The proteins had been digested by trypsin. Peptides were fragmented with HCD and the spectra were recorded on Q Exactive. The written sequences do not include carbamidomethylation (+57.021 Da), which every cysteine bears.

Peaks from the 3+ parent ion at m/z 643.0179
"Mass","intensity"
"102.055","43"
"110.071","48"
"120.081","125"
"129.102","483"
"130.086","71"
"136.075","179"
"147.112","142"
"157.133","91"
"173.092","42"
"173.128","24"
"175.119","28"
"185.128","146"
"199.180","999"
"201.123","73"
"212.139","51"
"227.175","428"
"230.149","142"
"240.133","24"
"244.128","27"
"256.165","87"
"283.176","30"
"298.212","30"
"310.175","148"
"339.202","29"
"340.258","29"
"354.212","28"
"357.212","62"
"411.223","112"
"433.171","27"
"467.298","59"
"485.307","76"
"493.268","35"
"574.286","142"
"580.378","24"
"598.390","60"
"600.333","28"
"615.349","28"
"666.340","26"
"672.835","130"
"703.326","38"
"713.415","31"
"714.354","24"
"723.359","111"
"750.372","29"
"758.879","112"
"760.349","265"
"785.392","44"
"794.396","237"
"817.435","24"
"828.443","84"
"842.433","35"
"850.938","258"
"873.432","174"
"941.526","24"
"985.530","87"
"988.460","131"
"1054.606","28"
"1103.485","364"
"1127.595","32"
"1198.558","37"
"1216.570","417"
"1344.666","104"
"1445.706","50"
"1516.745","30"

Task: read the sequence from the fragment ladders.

Charge 3+ and m/z 643.0179 put the neutral mass of the precursor at 1926.032 Da.

y series from the C-terminal end, starting value H2O + H+ (19.018):
y1 147.112: +128.094 = K
y2 310.175: +163.063 = Y
y3 411.223: +101.048 = T
y4 574.286: +163.063 = Y
y5 703.326: +129.040 = E
y6 760.349: +57.023 = G
y7 873.432: +113.083 = L/I
y8 988.460: +115.028 = D
y9 1103.485: +115.025 = D
y10 1216.570: +113.085 = L/I
y11 1344.666: +128.096 = K
y12 1445.706: +101.040 = T
y13 1516.745: +71.039 = A
Subtracting the last y ion from MH+: 410.29 = a gap, left open

b fragments, read from the N-terminus, starting with one proton (1.007):
b2 227.175: +226.168 = a mass that would fit L/I + L/I
b3 340.258: +113.083 = L/I
b? 1054.606: +714.348 = a gap, left open

Given the precursor mass, the b ion at 340.258 and the y ion at 1516.745 break bonds that are 71.04 apart: A

Partial sequence: {226.168}LAATKLDDLGEYTYK. L = Leu or Ile.

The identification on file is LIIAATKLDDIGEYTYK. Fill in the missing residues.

226.168 = LI (calculated 226.168)
Calculated mass 1926.035 Da; observed 1926.032 Da.

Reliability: 0.99
Fragment ions:
- 102.055: imm. E
- 129.102: y1-H2O+
- 130.086: y1-NH3+
- 136.075: imm. Y
- 147.112: y1+
- 157.133: int(IA-CO)
- 173.092: int(AT)
- 185.128: int(IA)
- 199.180: a2+
- 212.139: int(TK-H2O)
- 227.175: b2+
- 230.149: int(TK)
- 244.128: int(AAT)
- 256.165: int(IAA)
- 298.212: int(IIA)
- 310.175: y2+
- 340.258: b3+
- 357.212: int(KLD)
- 411.223: y3+
- 574.286: y4+
- 672.835: y11++
- 703.326: y5+
- 714.354: y12-H2O++
- 723.359: y12++
- 758.879: y13++
- 760.349: y6+
- 785.392: y14-H2O++
- 794.396: y14++
- 850.938: y15++
- 873.432: y7+
- 988.460: y8+
- 1054.606: b10+
- 1103.485: y9+
- 1198.558: y10-H2O+
- 1216.570: y10+
- 1344.666: y11+
- 1445.706: y12+
- 1516.745: y13+